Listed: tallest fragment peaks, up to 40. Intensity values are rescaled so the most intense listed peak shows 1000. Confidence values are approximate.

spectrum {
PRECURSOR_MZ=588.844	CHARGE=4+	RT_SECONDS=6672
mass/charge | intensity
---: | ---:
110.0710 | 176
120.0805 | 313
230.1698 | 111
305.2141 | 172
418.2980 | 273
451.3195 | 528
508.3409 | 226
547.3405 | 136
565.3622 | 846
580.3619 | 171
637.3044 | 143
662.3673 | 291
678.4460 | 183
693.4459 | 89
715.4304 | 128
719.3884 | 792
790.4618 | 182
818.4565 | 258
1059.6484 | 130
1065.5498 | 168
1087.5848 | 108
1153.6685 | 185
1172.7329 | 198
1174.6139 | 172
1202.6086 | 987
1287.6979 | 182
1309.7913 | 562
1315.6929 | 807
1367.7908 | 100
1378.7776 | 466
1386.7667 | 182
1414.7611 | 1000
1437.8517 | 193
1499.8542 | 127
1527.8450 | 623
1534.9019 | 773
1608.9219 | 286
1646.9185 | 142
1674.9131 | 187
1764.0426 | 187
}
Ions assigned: none
Interpretation: unknown

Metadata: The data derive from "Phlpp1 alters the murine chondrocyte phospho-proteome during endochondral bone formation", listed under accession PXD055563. Species: Mus musculus. Recorded for this sample: material: chondrocytes; extract: total protein (unenriched); fraction: 03. Digested with trypsin. Spectra were acquired on Orbitrap Fusion Lumos.